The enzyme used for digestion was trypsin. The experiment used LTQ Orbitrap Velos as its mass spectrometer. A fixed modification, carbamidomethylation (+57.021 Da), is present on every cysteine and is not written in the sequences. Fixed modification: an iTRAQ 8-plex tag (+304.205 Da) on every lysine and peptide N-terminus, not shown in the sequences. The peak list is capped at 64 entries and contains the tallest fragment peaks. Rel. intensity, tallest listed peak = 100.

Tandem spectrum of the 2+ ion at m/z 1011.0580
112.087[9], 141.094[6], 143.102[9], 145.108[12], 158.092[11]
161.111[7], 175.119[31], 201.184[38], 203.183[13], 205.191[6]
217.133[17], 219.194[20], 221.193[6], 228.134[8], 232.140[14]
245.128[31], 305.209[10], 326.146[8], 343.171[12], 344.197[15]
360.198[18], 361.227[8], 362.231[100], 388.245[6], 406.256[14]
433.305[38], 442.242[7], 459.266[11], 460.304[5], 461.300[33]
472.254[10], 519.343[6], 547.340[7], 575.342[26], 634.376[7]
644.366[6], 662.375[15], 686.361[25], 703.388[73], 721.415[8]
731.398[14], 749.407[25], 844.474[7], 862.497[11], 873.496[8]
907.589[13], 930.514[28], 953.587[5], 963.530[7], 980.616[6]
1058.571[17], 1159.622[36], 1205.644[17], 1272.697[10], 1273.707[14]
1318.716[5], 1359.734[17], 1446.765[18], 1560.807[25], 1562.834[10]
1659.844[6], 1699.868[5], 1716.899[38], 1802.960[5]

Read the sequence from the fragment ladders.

Neutral mass 2020.101 Da (precursor m/z 1011.0580, 2+).

y series (read from the C-terminus; start 19.018, water plus a proton):
y1 175.119: +156.101 = R
y2 232.140: +57.021 = G
y3 360.198: +128.058 = Q
y4 459.266: +99.068 = V
y6 703.388: +244.122 = a gap that fits F + P, or L/I + M (order open)
y8 873.496: +170.108 = a gap that fits A + V, or G + L/I (order open)
y9 930.514: +57.018 = G
y10 1058.571: +128.057 = Q
y11 1159.622: +101.051 = T
y12 1272.697: +113.075 = L/I
y13 1359.734: +87.037 = S
y14 1446.765: +87.031 = S
y15 1560.807: +114.042 = N
Gap from the last y ion to MH+: 460.30 = a gap that fits R, or G + V, after taking off the terminal +304.21 (order open)

b series, N-terminal residue first, counted from a proton (1.007):
b1 362.231: +361.224 = G with the terminal +304.21
b2 461.300: +99.069 = V
b3 575.342: +114.042 = N
b4 662.375: +87.033 = S
b5 749.407: +87.032 = S
b6 862.497: +113.090 = L/I
b7 963.530: +101.033 = T
b? 1205.644: +242.114 = a gap that fits E + L/I, or N + Q (order open)
b? 1318.716: +113.072 = L/I
b? 1562.834: +244.118 = a gap that fits F + P, or L/I + M (order open)

From b 1205.644, y 873.496 and the neutral mass: 57.02 = G

What the steps support is GVNSSLTQGGL{244.118}VQGR; they leave the rest open. L stands for leucine or isoleucine, which have the same mass.

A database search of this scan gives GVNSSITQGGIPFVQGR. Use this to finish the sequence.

- PF: calculated 244.121, observed 244.118
Its calculated mass is 2020.101 Da, and the precursor gives 2020.101.

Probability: 99%
Peak assignments: 112.087 (Imm-R-NH3), 158.092 (y_1-NH3), 175.119 (y_1), 217.133 (internal PF-CO), 228.134 (internal VQ), 232.140 (y_2), 245.128 (internal PF), 305.209 (tag ion), 343.171 (y_3-NH3), 344.197 (internal PFV), 360.198 (y_3), 362.231 (b_1), 433.305 (a_2), 442.242 (y_4-NH3), 459.266 (y_4), 461.300 (b_2), 472.254 (internal PFVQ), 547.340 (a_3), 575.342 (b_3), 634.376 (a_4), 644.366 (b_4-H2O), 662.375 (b_4), 686.361 (y_6-NH3), 703.388 (y_6), 721.415 (a_5), 731.398 (b_5-H2O), 749.407 (b_5), 844.474 (b_6-H2O), 862.497 (b_6), 873.496 (y_8), 930.514 (y_9), 963.530 (b_7), 1058.571 (y_10), 1159.622 (y_11), 1205.644 (b_10), 1272.697 (y_12), 1273.707 (y_12 M+1), 1318.716 (b_11), 1359.734 (y_13), 1446.765 (y_14), 1560.807 (y_15), 1562.834 (b_13)